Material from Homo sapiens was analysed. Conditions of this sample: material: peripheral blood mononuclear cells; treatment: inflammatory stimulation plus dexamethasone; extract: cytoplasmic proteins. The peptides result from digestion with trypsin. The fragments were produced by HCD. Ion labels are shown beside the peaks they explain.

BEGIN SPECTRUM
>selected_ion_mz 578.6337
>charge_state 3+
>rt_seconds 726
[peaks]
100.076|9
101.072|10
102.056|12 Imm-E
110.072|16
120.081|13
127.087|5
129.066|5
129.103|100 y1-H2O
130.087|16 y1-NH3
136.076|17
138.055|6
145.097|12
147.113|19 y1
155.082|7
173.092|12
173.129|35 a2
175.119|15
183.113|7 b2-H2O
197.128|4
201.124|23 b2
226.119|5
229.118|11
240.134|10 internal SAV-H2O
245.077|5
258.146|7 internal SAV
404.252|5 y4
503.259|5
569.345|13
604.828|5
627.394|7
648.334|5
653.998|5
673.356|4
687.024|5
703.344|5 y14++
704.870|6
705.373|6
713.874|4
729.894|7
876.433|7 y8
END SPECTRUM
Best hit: SLKAGN[Deamidated]ASKDEIDSAVK (fairly high)
PTMs: deamidation on N6 | Monoisotopic mass: 1732.8843 Da | Matched intensity: 52% | Source protein: Tryptophan--tRNA ligase, cytoplasmic (WARS1, P23381) | Neutral mass: 1732.879 Da